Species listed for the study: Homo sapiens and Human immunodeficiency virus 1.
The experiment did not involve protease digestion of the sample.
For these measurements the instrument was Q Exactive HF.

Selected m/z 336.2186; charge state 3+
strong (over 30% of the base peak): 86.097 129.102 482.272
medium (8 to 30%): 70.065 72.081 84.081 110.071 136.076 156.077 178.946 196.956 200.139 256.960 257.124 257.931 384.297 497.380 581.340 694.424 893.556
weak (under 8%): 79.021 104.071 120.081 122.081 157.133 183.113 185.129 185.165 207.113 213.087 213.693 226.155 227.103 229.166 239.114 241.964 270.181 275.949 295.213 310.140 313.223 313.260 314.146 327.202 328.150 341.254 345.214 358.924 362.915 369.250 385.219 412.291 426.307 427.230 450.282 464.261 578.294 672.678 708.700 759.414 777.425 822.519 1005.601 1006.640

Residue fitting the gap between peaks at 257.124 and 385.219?
The interval measures 128.095 and matches lysine (K), residue mass 128.095.

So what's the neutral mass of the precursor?
Multiplying (m/z − 1.00728) by 3 gives a neutral mass of 1005.634 Da.

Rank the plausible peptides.
IAKLVPKTH
Match probability: 99%
Could also be: none found

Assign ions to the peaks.
70.065 immonium P, 72.081 immonium V, 84.081 immonium K-NH3, 86.097 immonium L/I, 110.071 immonium H, 156.077 y1, 157.133 a2, 185.129 b2, 200.139 internal AK, 226.155 internal PK, 239.114 y2-H2O, 257.124 y2, 295.213 b3-H2O, 313.223 b3, 327.202 internal PKT, 341.254 internal KLV, 385.219 y3, 412.291 internal AKLV, 426.307 b4, 464.261 y4-H2O, 482.272 y4, 581.340 y5, 694.424 y6, 822.519 y7, 893.556 y8, 1006.640 p

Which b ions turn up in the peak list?
b2, b3 and b4.

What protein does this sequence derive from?
Cyclin-dependent kinases regulatory subunit 1 (CKS1B, P61024, Homo sapiens), residues 28 to 36.

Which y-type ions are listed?
y1, y2, y3, y4, y5, y6, y7 and y8.